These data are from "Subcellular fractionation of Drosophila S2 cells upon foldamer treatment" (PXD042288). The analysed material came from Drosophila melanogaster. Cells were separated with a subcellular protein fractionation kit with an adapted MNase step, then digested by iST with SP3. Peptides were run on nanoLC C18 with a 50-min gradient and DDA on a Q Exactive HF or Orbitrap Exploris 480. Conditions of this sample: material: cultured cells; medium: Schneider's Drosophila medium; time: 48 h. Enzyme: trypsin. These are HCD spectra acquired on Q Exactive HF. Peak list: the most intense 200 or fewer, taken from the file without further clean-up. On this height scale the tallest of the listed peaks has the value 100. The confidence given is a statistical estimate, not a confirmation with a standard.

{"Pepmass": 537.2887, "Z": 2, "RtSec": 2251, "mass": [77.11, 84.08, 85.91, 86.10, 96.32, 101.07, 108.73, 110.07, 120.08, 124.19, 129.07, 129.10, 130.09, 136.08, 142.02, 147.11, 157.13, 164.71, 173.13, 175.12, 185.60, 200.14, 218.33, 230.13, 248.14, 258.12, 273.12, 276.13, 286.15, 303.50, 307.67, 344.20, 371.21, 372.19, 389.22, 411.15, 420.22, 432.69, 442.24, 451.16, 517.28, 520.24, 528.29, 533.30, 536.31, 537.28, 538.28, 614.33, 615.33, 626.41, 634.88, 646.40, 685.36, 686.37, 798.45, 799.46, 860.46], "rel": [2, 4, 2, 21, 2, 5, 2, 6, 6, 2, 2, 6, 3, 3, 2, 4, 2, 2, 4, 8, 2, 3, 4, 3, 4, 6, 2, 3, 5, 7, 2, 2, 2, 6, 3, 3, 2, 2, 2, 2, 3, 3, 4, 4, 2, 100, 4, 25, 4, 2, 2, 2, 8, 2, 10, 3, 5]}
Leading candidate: QFLAPGGVER - 99%
Elemental formula: C48H76N14O14; Calculated mass: 1072.5665 Da; Explained intensity: 39%; Bond coverage: 5 of 9; Protein match: LD23875p (Dmel\CG10565, Q9VP77); Protein's organism: Drosophila melanogaster; Observed mass: 1072.563 Da; Residues the ladder does not order: Q1-F2, P5-G6, G7-E9
Marked peaks: 175.12 y1+, 307.67 y6++, 685.36 y7+, 798.45 y8+, 276.13 b2+, 389.22 b3+, 614.33 b6+, 286.15 y2-H2O+, 258.12 b2-H2O+, 371.21 b3-H2O+, 372.19 b3-NH3+, 442.24 b4-H2O+, 101.07 a1+, 248.14 a2+, 528.29 p-H2O++, 86.10 immonium L/I, 120.08 immonium F, 615.33 b6+ isotope, 686.37 y7+ isotope, 799.46 y8+ isotope